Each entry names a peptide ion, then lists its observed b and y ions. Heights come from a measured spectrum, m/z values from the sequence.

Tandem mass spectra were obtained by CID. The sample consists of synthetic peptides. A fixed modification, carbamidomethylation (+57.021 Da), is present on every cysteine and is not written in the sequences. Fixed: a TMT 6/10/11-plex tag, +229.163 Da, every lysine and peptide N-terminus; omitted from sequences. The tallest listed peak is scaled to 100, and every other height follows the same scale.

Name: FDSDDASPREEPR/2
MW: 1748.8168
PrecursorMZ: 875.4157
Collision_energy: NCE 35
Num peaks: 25
272.172 30 y2
377.239 5 b1
401.214 4 y3
471.244 5 y8(2+)
492.266 46 b2
528.757 5 y9(2+)
530.257 5 y4
579.298 4 b3
629.787 27 y11(2+)
687.300 5 y12(2+)
694.325 84 b4
739.833 7 b11(2+)
783.411 7 y6
788.360 16 b12(2+)
809.352 100 b5
880.389 2 b6
941.480 91 y8
967.421 7 b7
1056.507 59 y9
1220.574 5 b9
1258.566 32 y11
1349.617 11 b10
1373.593 4 y12
1478.660 75 b11
1575.712 2 b12

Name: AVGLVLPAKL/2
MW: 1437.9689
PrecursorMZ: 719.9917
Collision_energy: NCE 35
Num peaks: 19
301.207 9 b1
385.771 2 y5(2+)
400.276 8 b2
457.297 7 b3
489.360 3 y2
491.847 3 y7(2+)
560.397 5 y3
569.892 1 y9(2+)
570.381 21 b4
654.444 100 b9(2+)
657.450 39 y4
669.450 24 b5
770.534 17 y5
782.534 23 b6
869.602 11 y6
950.624 1 b8
982.686 3 y7
1039.708 12 y8
1138.776 7 y9

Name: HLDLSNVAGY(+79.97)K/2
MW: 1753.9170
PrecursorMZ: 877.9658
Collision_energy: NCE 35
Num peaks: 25
367.229 11 b1
376.276 38 y1
480.313 10 b2
504.787 2 b7(2+)
524.257 3 y7(2+)
595.340 67 b3
619.305 11 y2
638.313 2 y9(2+)
676.327 25 y3
690.332 3 b10(2+)
694.855 3 y10(2+)
708.424 16 b4
747.364 28 y4
795.456 10 b5
846.432 100 y5
909.499 9 b6
960.475 11 y6
1008.568 17 b7
1047.507 25 y7
1079.605 15 b8
1136.626 6 b9
1160.591 49 y8
1275.618 14 y9
1379.656 16 b10
1388.702 12 y10

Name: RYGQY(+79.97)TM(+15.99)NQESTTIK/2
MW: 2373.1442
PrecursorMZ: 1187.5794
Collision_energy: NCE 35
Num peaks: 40
376.276 80 y1
386.271 31 b1
489.360 41 y2
518.298 4 y7(2+)
549.335 14 b2
590.407 44 y3
606.356 15 b3
613.267 3 b7(2+)
670.289 4 b8(2+)
691.455 38 y4
699.361 33 y10(2+)
734.415 30 b4
778.487 100 y5
798.839 6 b10(2+)
820.876 3 y11(2+)
842.355 9 b11(2+)
884.905 25 y12(2+)
892.879 22 b12(2+)
907.530 30 y6
913.416 4 y13(2+)
943.403 6 b13(2+)
977.444 19 b5
994.947 9 y14(2+)
1035.588 16 y7
1078.492 33 b6
1149.631 44 y8
1225.527 10 b7
1296.667 16 y9
1339.570 17 b8
1397.714 8 y10
1467.629 16 b9
1596.672 53 b10
1640.744 9 y11
1683.704 10 b11
1768.803 3 y12
1784.751 1 b12
1825.824 18 y13
1885.799 3 b13
1988.887 25 y14
1998.883 37 b14

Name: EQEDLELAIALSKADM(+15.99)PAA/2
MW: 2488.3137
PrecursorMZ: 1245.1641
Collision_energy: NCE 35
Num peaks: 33
487.271 4 b2
616.314 4 b3
666.873 1 y11(2+)
731.341 28 b4
758.934 3 y13(2+)
844.425 10 b5
879.997 1 y15(2+)
937.511 1 y16(2+)
948.502 6 y7
950.046 10 b13(2+)
973.468 25 b6
985.564 21 b14(2+)
1002.032 8 y17(2+)
1035.534 12 y8
1043.078 100 b15(2+)
1066.061 4 y18(2+)
1086.552 24 b7
1116.595 40 b16(2+)
1148.618 18 y9
1157.589 49 b8
1165.122 10 b17(2+)
1200.640 19 b18(2+)
1219.655 19 y10
1270.673 22 b9
1332.740 6 y11
1341.710 22 b10
1403.777 7 y12
1454.794 10 b11
1516.861 4 y13
1541.826 4 b12
1645.903 4 y14
1758.987 6 y15
1970.121 1 b14

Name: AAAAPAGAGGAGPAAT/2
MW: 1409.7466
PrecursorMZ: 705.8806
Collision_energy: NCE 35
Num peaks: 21
359.193 19 y4
372.244 4 b2
416.214 30 y5
443.282 19 b3
487.251 4 y6
514.319 81 b4
544.273 7 y7
601.294 44 y8
611.371 78 b5
672.331 4 y9
682.409 22 b6
729.353 15 y10
739.430 7 b7
810.467 52 b8
867.489 19 b9
897.442 63 y12
924.510 19 b10
968.480 11 y13
995.547 100 b11
1052.569 78 b12
1220.658 7 b14